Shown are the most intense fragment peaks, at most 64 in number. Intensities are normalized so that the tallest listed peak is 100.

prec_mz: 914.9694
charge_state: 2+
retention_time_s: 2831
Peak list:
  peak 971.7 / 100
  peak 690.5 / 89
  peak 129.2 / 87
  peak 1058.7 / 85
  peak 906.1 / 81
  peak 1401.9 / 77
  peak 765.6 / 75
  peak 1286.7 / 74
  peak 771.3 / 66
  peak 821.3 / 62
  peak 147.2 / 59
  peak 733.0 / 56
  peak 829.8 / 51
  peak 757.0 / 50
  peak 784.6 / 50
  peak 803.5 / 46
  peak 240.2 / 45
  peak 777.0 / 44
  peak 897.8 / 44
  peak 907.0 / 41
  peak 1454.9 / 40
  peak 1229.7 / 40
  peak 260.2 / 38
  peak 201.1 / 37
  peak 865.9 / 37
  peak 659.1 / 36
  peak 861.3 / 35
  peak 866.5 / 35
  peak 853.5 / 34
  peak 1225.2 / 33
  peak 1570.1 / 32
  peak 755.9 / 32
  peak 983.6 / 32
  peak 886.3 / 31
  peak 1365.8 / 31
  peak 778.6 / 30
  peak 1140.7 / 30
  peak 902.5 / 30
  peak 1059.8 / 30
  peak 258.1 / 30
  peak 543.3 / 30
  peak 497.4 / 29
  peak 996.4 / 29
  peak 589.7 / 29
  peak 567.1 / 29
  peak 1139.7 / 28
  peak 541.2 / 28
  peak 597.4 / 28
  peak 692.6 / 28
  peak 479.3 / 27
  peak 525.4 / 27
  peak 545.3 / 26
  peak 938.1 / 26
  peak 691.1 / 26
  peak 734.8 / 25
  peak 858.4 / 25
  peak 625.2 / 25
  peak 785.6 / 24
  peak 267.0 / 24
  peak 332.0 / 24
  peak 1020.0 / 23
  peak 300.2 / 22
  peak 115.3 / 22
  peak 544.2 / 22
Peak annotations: 147.2 y1 +K, 260.2 y2 +I, 690.5 y6, 803.5 y7 +I, 971.7 y9 +PA, 1058.7 y10 +S, 1229.7 y12 +GN, 1286.7 y13 +G, 1401.9 y14 +D, 765.6 y15^2 +K, 865.9 y17^2 +AE, 300.2 b3 +VAE, 543.3 b5 +KD, 858.4 b9, 1139.7 b12 +PAI, 1454.9 b15 +SLD, 129.2 y1-H2O, 692.6 y14-H2O^2, 525.4 b5-H2O, 906.1 prec-H2O^2, 1059.8 y10 M+1
Sequence: VAEKDGGNSPAISLDDIK
Certainty: 99%
PTMs: none | Formula: C77H129N21O30 | Monoisotopic mass: 1827.9214 Da | Mass error: +1.5 ppm | Source protein: Transketolase (tkt, A0AAX3WE77) | Position in protein: 92-109 | Species: Methylorubrum extorquens | Precursor neutral mass: 1827.924 Da

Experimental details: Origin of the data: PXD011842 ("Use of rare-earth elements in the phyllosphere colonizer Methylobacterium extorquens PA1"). The analysed material came from Methylorubrum extorquens PA1. Recorded for this sample: strain: PA1; material: bacterial cells. The digesting enzyme was trypsin. Recorded with HCD fragmentation (instrument: Orbitrap Fusion). The fragment scans are low resolution (about ±0.5 m/z).